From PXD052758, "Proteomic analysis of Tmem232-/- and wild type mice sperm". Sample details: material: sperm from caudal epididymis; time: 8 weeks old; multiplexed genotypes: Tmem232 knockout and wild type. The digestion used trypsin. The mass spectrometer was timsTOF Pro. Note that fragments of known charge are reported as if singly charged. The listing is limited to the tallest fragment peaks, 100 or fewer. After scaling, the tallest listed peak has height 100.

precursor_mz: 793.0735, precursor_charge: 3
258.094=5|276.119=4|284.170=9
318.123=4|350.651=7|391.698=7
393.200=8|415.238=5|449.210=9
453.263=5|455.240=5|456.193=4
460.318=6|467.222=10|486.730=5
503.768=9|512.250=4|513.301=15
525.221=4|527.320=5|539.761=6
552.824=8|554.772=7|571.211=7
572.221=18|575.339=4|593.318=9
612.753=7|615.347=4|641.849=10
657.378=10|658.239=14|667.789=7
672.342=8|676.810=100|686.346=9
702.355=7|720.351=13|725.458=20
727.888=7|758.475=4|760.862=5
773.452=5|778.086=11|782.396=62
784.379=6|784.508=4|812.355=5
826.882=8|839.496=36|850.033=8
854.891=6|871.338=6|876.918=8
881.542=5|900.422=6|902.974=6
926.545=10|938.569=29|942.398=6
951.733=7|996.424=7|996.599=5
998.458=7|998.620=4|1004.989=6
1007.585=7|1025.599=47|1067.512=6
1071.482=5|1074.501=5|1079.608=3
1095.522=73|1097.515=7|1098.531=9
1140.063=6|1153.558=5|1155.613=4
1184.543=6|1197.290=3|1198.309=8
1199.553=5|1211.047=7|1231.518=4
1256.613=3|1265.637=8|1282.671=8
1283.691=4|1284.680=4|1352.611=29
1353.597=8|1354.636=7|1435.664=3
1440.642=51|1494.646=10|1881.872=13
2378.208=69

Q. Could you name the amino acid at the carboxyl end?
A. It is lysine (K).

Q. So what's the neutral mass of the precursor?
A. Mass (neutral) 2376.199 Da, computed as (m/z − 1.00728) × 3.

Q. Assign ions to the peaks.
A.
284.170,y2
782.396,y6
391.698,y6++
449.210,y7++
998.458,y8
1095.522,y9
1352.611,y11
676.810,y11++
826.882,y14++
1004.989,y17++
725.458,b7
839.496,b8
938.569,b9
1025.599,b10
513.301,b10++
1282.671,b12
641.849,b12++
539.761,y9-NH3++
760.862,y13-H2O++
1007.585,b10-H2O
552.824,b11-H2O++
1265.637,b12-NH3
456.193,internal PC(cam)PT

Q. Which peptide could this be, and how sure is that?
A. VGVIKEVNVSPC(cam)PTDPC(cam)QLHK [99%]

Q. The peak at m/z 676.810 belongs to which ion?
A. The identity of the m/z 676.810 peak is y11++: the last 11 residues (PCPTDPCQLHK), charge 2+.